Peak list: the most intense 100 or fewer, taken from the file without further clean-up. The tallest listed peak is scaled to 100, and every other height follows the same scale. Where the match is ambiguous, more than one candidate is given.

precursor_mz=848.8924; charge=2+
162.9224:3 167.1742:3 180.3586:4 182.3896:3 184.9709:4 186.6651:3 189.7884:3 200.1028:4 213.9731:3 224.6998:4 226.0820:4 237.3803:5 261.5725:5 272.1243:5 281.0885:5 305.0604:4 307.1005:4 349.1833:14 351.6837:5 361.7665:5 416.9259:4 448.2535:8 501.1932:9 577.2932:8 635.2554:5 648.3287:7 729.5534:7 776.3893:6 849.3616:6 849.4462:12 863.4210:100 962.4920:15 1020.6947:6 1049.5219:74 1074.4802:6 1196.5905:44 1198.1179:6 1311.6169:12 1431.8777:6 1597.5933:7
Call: AAENDFSVSQAEVSSR (99%)
PTMs: none | Formula: C69H109N21O29 | Precursor error: +0.1 ppm | Backbone bonds with an ion: 11 of 15 | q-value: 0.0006 | Source protein: ATP-binding cassette sub-family F member 1 (Abcf1, Q6P542) | Position in protein: 271-286 | Organism: Mus musculus | Termini: one end was not made by the enzyme
Annotation: [(200.1028, "QA internal"), (272.1243, "b3"), (349.1833, "y3"), (448.2535, "y4"), (501.1932, "b5"), (577.2932, "y5"), (648.3287, "y6"), (776.3893, "y7"), (863.4210, "y8"), (962.4920, "y9"), (1049.5219, "y10"), (1196.5905, "y11"), (1311.6169, "y12")]

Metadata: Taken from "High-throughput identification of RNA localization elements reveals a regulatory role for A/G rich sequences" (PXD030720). The sample was taken from Mus musculus. Experimental condition: material: RNA pull-down eluate from differentiated neuronal cell lysate; extract: desthiobiotinylated RNA affinity purification. Digestion of the proteins employed trypsin. The peptides were measured on Q Exactive HF. These are deconvoluted peaks, so an ion of higher charge, the precursor included, can appear at its 1+ m/z.